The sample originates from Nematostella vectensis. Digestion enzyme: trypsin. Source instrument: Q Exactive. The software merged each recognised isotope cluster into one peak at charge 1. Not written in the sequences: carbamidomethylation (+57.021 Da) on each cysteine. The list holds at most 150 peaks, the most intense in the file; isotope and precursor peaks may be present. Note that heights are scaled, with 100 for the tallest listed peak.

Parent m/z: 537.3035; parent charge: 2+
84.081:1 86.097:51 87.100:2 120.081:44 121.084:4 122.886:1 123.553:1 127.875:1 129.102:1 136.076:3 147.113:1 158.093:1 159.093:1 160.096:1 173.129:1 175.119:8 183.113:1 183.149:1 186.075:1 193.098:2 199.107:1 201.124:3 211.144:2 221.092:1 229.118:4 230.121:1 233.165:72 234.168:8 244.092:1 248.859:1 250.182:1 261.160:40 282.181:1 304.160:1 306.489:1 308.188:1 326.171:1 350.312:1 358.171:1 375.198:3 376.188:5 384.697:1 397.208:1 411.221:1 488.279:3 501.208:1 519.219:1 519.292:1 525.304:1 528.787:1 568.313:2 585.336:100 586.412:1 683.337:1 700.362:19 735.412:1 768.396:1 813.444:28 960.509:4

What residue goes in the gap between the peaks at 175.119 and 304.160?
Here the gap is 129.041, a match for glutamate (E) with its residue mass of 129.043.

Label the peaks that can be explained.
mz,ion
175.119,y1
304.160,y2
375.198,y3
488.279,y4
585.336,y5
700.362,y6
813.444,y7
960.509,y8
261.160,b2
158.093,y1-NH3
358.171,y3-NH3
683.337,y6-NH3
568.313,b5-H2O
233.165,a2
528.787,prec-NH3(2+)
183.149,int PL-CO
201.124,int ID-CO
211.144,int PL
229.118,int ID
282.181,int PLA
326.171,int IDP
376.188,int FID
397.208,int DPLA
411.221,int PLAE
86.097,imm. L/I
120.081,imm. F
87.100,imm. L/I+i
121.084,imm. F+i
230.121,int ID+i
234.168,a2+i

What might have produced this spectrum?
LFIDPLAER
Confidence: 0.99

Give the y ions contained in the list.
y1, y2, y3, y4, y5, y6, y7 and y8.

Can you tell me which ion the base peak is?
m/z: 585.336 | Ion: y5 | Description: the last 5 residues (PLAER), charge 1+